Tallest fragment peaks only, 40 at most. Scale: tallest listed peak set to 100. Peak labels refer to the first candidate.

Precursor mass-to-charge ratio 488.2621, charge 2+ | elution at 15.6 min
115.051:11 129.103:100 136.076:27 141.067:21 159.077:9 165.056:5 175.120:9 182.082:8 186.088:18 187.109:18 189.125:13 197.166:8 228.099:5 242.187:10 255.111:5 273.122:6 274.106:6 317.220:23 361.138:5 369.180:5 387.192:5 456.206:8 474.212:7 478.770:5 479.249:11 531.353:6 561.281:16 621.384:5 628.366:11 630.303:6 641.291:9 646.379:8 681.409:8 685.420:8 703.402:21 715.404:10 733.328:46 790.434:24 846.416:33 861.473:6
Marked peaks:
mz,ion
189.13,y2
317.22,y3
531.35,y5
646.38,y6
703.40,y7
790.43,y8
861.47,y9
115.05,b2
186.09,b3
273.12,b4
628.37,y6-H2O
255.11,b4-H2O
641.29,b8-H2O
274.11,int GDT
361.14,int SGDT
387.19,int GDTI
Putative peptide: GGASGDTIKIG
Estimated confidence: confident
PTMs: none
Bond coverage: 7 of 10
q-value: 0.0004
Precursor neutral mass: 974.510 Da
Cleavage: one end was not made by the enzyme

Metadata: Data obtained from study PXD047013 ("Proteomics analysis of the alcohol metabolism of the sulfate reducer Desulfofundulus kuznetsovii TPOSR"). Species of origin: Desulfofundulus sp. TPOSR. Conditions of this sample: strain: TPOSR (DSM 110707); genome: GCF_011393055.1; material: cells; time: mid-exponential phase. The protein sample was treated with trypsin for digestion. Spectra were acquired by HCD fragmentation; the instrument was Orbitrap Exploris 480.